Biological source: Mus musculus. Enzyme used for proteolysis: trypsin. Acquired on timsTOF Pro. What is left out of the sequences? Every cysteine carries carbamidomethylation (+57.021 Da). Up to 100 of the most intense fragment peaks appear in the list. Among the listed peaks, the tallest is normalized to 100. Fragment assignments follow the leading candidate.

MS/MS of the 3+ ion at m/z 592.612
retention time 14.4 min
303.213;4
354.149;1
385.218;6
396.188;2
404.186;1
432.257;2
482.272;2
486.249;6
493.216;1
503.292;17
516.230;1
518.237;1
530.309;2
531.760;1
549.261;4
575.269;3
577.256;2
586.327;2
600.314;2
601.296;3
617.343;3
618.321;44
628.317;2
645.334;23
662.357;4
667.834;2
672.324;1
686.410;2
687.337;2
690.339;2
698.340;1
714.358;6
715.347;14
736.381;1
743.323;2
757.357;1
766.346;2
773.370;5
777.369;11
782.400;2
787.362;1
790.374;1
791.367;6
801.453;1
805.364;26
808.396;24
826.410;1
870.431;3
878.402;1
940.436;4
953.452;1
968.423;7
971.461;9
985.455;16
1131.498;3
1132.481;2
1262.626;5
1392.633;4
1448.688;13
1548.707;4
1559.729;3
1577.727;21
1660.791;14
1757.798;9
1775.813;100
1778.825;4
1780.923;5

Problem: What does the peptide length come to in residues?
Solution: The peptide has 13 residues.

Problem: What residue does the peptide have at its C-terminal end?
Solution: Arginine (R).

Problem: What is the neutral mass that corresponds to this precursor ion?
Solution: That works out to 1774.814 Da: (m/z − 1.00728) × 3.

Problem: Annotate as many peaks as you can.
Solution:
303.213  y2 +KR
432.257  y3 +E
503.292  y4 +A
618.321  y5 +D
808.396  y6 +W(kyn)
971.461  y7 +Y
1131.498  y8 +C
1660.791  y12
385.218  b3 +DIR
482.272  b4 +P
645.334  b5 +Y
805.364  b6 +C
968.423  b7 +Y
600.314  y5-H2O
601.296  y5-NH3
790.374  y6-H2O
791.367  y6-NH3
396.188  y6-NH3(2+)
953.452  y7-H2O
628.317  b5-NH3
787.362  b6-H2O
617.343  a5
777.369  a6
940.436  a7
1775.813  precursor
530.309  internal IRPY
577.256  internal RPYC

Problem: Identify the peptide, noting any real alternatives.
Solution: DIRPYCYW(kyn)DAEKR
Confidence in the match: high, 90%